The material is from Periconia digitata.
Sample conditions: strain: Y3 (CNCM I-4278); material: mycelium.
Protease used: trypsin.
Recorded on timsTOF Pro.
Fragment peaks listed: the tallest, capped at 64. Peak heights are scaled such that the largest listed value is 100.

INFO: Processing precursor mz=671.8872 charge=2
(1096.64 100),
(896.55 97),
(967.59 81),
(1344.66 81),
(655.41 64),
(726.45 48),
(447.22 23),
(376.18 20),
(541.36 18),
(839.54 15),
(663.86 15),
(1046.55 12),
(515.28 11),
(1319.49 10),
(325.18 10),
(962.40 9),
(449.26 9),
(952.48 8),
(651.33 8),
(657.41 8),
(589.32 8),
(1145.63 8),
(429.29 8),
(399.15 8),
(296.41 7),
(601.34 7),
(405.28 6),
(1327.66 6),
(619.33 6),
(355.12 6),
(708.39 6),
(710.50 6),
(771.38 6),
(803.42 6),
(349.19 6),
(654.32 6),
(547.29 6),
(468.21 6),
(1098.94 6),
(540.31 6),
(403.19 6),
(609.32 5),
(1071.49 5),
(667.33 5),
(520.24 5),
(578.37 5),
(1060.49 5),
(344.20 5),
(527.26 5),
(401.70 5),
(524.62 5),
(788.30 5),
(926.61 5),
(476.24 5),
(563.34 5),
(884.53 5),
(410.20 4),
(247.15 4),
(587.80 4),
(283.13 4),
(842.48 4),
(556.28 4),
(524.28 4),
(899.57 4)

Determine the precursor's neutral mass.
Subtract 1.00728 from the m/z and multiply the result by 2: 1341.760 Da.

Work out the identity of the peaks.
247.15: b2
376.18: b3
447.22: b4
540.31: y11-NH3++
655.41: y6
726.45: y7
839.54: y8
896.55: y9
952.48: b10-H2O
967.59: y10
1096.64: y11

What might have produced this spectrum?
1. FVEAGLANPALLK (0.99)

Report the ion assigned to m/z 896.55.
The peak at m/z 896.55 is assigned to y9, which represents the last 9 residues (GLANPALLK), charge 1+.

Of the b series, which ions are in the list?
b2, b3 and b4.

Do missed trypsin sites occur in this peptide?
None present.

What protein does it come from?
Squalene synthase (PDIGIT_LOCUS9135, A0A9W4UHH5), residues 197 to 209.